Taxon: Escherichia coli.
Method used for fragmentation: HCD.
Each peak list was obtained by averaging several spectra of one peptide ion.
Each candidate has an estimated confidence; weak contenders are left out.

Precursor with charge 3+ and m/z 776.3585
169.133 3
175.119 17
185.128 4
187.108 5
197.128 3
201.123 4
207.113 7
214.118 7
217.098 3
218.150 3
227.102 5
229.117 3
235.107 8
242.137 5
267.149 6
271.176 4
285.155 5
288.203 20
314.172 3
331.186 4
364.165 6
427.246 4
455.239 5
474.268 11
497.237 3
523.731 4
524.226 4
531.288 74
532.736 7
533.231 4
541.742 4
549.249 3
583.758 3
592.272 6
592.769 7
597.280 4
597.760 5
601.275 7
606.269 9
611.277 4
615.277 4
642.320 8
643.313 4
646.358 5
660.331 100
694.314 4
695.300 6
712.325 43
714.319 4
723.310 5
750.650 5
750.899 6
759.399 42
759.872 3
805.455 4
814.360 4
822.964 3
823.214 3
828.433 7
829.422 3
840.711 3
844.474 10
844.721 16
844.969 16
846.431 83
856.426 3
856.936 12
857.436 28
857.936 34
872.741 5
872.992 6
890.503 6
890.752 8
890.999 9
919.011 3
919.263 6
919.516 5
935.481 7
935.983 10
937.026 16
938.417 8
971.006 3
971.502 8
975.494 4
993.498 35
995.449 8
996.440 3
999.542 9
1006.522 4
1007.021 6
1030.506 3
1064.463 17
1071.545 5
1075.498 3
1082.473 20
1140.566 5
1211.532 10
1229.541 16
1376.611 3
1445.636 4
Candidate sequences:
#1 TNNLMADPEGS(cam)FFSVEGGEIR: 0.90
Modified residues: carbamidomethylation on S11; Chemical formula: C99H151N27O36S; Monoisotopic mass: 2326.0536 Da; Matched intensity: 44%; Bond coverage: 9 of 20; Protein's organism: Escherichia coli; Order taken from the database: T1-S11, G18-E19
Annotation:
* 175.119 = y1
* 187.108 = internal-SV
* 201.123 = internal-VE-CO
* 207.113 = internal-FS-CO
* 217.098 = internal-FS-H2O
* 227.102 = internal-PE
* 229.117 = internal-VE
* 235.107 = internal-FS
* 271.176 = y2-NH3
* 288.203 = y2
* 474.268 = y4
* 531.288 = y5
* 642.320 = y6-H2O
* 643.313 = y6-H2O M+1
* 660.331 = y6
* 759.399 = y7
* 846.431 = y8
* 975.494 = y9-H2O
* 993.498 = y9
* 1140.566 = y10